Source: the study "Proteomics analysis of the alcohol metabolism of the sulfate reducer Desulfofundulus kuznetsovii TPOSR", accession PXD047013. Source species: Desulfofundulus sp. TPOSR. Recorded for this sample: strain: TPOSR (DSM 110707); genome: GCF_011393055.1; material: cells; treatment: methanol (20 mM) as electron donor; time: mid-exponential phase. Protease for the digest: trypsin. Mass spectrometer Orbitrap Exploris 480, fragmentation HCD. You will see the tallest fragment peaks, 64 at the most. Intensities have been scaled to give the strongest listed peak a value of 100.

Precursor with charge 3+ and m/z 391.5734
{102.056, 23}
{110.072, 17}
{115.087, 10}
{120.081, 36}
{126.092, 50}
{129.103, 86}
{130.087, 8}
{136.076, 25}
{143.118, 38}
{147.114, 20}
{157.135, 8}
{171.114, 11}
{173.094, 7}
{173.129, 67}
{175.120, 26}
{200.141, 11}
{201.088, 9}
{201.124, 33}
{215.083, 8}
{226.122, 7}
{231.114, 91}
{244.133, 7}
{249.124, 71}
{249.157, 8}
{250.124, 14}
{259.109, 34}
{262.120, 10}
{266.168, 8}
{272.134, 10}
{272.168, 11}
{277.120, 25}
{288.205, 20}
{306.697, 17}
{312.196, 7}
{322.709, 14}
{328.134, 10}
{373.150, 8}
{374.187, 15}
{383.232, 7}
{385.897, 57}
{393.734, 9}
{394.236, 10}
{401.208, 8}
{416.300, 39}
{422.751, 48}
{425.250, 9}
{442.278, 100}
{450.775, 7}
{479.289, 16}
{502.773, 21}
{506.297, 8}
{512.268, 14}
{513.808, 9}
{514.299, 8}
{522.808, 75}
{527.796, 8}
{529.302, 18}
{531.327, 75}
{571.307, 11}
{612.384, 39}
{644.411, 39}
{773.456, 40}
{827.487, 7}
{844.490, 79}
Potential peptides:
1. KSLAELDKLR | very strong, 99%
Formula: C51H93N15O16; Theoretical neutral mass: 1171.6925 Da; Mass error: +5.0 ppm; Intensity explained: 38%; Backbone bonds with an ion: 9 of 9; Protein match: NAD(P)-dependent iron-only hydrogenase iron-sulfur protein (SAMN02745219_01252, A0A1M6EMS8)
Labelled peaks: 102.06 [immonium E], 175.12 [y1], 200.14 [y3-17^2], 266.17 [y4^2], 288.21 [y2], 312.20 [b3-17], 322.71 [y5^2], 383.23 [b4-17], 385.90 [precursor-17^3], 401.21 [internal SLAE], 416.30 [y3], 422.75 [y7^2], 479.29 [y8^2], 513.81 [y9-18^2], 514.30 [y4-17], 522.81 [y9^2], 529.30 [b5], 531.33 [y4], 644.41 [y5], 773.46 [y6], 844.49 [y7]